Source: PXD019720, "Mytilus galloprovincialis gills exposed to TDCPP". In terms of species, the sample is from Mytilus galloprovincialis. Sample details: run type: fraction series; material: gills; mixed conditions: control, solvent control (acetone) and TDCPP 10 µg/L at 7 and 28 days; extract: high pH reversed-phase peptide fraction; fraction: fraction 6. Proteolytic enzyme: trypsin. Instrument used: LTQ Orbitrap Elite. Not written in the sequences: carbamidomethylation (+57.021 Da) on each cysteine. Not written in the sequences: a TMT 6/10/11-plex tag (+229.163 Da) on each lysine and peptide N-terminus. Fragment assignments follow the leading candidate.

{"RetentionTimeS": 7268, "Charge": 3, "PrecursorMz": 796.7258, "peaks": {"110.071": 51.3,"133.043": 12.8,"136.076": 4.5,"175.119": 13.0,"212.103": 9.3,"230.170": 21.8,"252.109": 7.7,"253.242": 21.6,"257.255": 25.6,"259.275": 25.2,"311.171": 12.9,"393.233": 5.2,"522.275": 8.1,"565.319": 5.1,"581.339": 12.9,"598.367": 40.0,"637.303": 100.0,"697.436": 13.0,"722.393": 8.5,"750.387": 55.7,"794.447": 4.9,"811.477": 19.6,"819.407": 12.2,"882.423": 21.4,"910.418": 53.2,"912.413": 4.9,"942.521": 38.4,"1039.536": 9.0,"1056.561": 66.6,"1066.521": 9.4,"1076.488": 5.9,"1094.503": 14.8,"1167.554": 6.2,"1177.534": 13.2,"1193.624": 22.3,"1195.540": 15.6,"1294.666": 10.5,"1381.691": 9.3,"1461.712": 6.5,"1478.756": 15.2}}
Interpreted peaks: [(175.119, "y1"), (598.367, "y5"), (697.436, "y6"), (811.477, "y7"), (942.521, "y8"), (1056.561, "y9"), (1193.624, "y10"), (1294.666, "y11"), (1381.691, "y12"), (1478.756, "y13"), (393.233, "b1"), (522.275, "b2"), (637.303, "b3"), (750.387, "b4"), (910.418, "b5"), (1094.503, "b7"), (1195.540, "b8"), (581.339, "y5-NH3"), (794.447, "y7-NH3"), (1039.536, "y9-NH3"), (1076.488, "b7-H2O"), (1177.534, "b8-H2O"), (722.393, "a4"), (882.423, "a5"), (1167.554, "a8"), (212.103, "PN internal"), (252.109, "HN internal"), (311.171, "NVP internal"), (110.071, "imm(H)"), (133.043, "imm(C(cam))"), (136.076, "imm(Y)"), (230.170, "cleaved tag")]
Possible identities: {"YEDICPSTHNMNVPNVIR": "99%"}
Theoretical neutral mass: 2387.1565 Da
Matched intensity: 86%
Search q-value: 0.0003
Measured neutral mass: 2387.156 Da
Residues whose order the peaks leave open: P14-I17